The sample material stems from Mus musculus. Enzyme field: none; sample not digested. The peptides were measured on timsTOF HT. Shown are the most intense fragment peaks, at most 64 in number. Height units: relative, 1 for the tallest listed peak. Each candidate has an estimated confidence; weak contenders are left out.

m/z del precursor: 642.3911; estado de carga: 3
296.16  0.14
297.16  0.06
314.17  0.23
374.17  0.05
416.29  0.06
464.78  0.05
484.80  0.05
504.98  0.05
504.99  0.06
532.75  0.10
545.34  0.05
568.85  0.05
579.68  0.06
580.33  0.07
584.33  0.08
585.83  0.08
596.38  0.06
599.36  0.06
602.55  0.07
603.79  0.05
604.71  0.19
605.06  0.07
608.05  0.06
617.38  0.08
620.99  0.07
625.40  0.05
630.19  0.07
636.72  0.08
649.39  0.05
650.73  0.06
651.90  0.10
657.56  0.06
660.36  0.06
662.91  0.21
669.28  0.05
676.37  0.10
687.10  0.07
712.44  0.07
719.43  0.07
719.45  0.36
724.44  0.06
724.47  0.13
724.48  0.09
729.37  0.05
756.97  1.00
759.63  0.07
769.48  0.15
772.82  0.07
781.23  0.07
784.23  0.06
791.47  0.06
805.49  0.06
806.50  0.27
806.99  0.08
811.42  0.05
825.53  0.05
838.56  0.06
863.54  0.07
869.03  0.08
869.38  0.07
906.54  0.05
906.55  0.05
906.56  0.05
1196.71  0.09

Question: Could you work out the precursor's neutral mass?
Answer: 1924.151 Da [(m/z − 1.00728) × 3].

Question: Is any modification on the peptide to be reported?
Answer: Reportable modification: yes; acetylation on the N-terminus.

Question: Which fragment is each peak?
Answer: 756.97: y13²⁺ | 806.50: y14²⁺ | 314.17: b3 | 604.71: y16³⁺ | 296.16: b3-H2O | 676.37: y6 | 651.90: y11²⁺ | 724.48: int PLKEKK | 636.72: prec-NH3³⁺ | 869.03: b15²⁺ | 416.29: y4 | 596.38: int PLKEK | 568.85: b10²⁺ | 625.40: b11²⁺ | 906.55: y16²⁺

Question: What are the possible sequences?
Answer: [Acetyl]-ASLVPLKEKKLMEVKLG
P(correct): 99%